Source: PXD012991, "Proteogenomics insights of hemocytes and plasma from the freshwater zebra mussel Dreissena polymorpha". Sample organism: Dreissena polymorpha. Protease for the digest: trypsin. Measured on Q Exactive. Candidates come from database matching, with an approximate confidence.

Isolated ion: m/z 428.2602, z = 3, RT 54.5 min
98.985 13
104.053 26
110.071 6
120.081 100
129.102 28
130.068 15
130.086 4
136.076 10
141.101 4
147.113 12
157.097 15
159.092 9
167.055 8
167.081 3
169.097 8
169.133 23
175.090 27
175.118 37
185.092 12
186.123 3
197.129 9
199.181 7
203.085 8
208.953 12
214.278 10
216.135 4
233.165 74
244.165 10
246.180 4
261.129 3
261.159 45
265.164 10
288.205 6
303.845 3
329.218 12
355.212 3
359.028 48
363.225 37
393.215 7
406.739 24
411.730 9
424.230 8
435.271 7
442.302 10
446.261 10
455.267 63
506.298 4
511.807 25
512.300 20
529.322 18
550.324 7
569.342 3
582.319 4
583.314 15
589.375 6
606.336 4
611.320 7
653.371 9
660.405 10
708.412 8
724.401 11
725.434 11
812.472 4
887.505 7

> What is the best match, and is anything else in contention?
  FLIPSPVPTRR (very high)

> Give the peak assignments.
Imm-F 120.081, internal PS-28 157.097, internal PS-18 167.081, internal PV-28 169.133, y(1) 175.118, internal PS 185.092, internal PV 197.129, a(2) 233.165, b(2) 261.159, y(4)^2+ 265.164, y(8)^3+ 303.845, y(6)^2+ 363.225, y(7)^2+ 406.739, y(8)-18^2+ 446.261, y(8)^2+ 455.267, y(9)^2+ 511.807, y(4) 529.322, y(6)-17 708.412, y(6) 725.434, y(7) 812.472